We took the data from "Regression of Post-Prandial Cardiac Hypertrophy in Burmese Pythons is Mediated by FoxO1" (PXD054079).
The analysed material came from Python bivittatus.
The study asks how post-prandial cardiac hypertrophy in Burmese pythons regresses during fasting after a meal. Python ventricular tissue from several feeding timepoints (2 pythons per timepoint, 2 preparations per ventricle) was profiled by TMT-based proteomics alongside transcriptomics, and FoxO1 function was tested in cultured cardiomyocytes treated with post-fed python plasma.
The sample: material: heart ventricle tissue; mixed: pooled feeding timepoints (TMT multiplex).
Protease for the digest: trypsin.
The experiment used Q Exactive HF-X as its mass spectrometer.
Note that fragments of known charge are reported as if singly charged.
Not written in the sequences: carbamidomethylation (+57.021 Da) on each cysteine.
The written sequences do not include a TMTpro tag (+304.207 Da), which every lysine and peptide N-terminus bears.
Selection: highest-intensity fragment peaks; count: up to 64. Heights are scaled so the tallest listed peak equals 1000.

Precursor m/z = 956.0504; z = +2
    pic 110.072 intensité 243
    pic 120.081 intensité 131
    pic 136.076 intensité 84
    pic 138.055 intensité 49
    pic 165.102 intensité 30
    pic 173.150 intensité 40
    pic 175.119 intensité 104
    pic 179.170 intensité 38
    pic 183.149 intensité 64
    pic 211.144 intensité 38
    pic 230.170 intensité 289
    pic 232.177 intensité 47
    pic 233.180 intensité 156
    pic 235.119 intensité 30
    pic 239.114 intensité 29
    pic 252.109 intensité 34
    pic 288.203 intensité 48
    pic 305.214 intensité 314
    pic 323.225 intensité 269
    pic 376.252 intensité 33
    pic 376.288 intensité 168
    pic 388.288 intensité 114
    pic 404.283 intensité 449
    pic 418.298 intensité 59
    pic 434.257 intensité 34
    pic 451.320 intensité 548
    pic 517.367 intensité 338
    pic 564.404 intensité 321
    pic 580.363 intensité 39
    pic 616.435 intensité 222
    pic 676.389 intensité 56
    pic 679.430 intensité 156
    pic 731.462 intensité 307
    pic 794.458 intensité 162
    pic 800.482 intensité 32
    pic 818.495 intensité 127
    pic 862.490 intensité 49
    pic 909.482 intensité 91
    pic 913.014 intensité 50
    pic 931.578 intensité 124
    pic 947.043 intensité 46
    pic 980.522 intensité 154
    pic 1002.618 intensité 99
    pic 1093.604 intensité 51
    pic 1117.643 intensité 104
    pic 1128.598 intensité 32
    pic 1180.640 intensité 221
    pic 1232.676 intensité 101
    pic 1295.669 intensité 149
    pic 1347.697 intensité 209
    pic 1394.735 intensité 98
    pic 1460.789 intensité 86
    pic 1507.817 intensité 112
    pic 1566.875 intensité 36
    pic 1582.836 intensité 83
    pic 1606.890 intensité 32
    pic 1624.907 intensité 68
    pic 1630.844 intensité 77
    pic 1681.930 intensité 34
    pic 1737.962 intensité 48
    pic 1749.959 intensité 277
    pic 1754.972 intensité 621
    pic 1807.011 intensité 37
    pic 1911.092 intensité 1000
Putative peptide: VLVDSLADDDLK
Estimated confidence: 99%
Alternatives: nothing close
Mods: only the fixed ones; Molecular formula: C72[13C]14H145N15[15N]4O28; Error: +0.3 ppm; Matched intensity: 62%; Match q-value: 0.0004
Labelled peaks:
    pic 110.072 intensité 243 "unassigned"
    pic 120.081 intensité 131 "unassigned"
    pic 136.076 intensité 84 "unassigned"
    pic 138.055 intensité 49 "unassigned"
    pic 165.102 intensité 30 "unassigned"
    pic 173.150 intensité 40 "unassigned"
    pic 175.119 intensité 104 "unassigned"
    pic 179.170 intensité 38 "unassigned"
    pic 183.149 intensité 64 "unassigned"
    pic 211.144 intensité 38 "unassigned"
    pic 230.170 intensité 289 "unassigned"
    pic 232.177 intensité 47 "unassigned"
    pic 233.180 intensité 156 "unassigned"
    pic 235.119 intensité 30 "unassigned"
    pic 239.114 intensité 29 "unassigned"
    pic 252.109 intensité 34 "unassigned"
    pic 288.203 intensité 48 "unassigned"
    pic 305.214 intensité 314 "cleaved tag"
    pic 323.225 intensité 269 "unassigned"
    pic 376.252 intensité 33 "unassigned"
    pic 376.288 intensité 168 "a1"
    pic 388.288 intensité 114 "unassigned"
    pic 404.283 intensité 449 "b1"
    pic 418.298 intensité 59 "unassigned"
    pic 434.257 intensité 34 "unassigned"
    pic 451.320 intensité 548 "y1"
    pic 517.367 intensité 338 "b2"
    pic 564.404 intensité 321 "y2"
    pic 580.363 intensité 39 "unassigned"
    pic 616.435 intensité 222 "b3"
    pic 676.389 intensité 56 "unassigned"
    pic 679.430 intensité 156 "y3"
    pic 731.462 intensité 307 "b4"
    pic 794.458 intensité 162 "y4"
    pic 800.482 intensité 32 "b5-H2O"
    pic 818.495 intensité 127 "b5"
    pic 862.490 intensité 49 "unassigned"
    pic 909.482 intensité 91 "y5"
    pic 913.014 intensité 50 "unassigned"
    pic 931.578 intensité 124 "b6"
    pic 947.043 intensité 46 "prec-H2O 2+"
    pic 980.522 intensité 154 "y6"
    pic 1002.618 intensité 99 "b7"
    pic 1093.604 intensité 51 "y7"
    pic 1117.643 intensité 104 "b8"
    pic 1128.598 intensité 32 "unassigned"
    pic 1180.640 intensité 221 "y8"
    pic 1232.676 intensité 101 "b9"
    pic 1295.669 intensité 149 "y9"
    pic 1347.697 intensité 209 "b10"
    pic 1394.735 intensité 98 "y10"
    pic 1460.789 intensité 86 "b11"
    pic 1507.817 intensité 112 "y11"
    pic 1566.875 intensité 36 "unassigned"
    pic 1582.836 intensité 83 "unassigned"
    pic 1606.890 intensité 32 "unassigned"
    pic 1624.907 intensité 68 "unassigned"
    pic 1630.844 intensité 77 "unassigned"
    pic 1681.930 intensité 34 "unassigned"
    pic 1737.962 intensité 48 "unassigned"
    pic 1749.959 intensité 277 "unassigned"
    pic 1754.972 intensité 621 "unassigned"
    pic 1807.011 intensité 37 "unassigned"
    pic 1911.092 intensité 1000 "prec"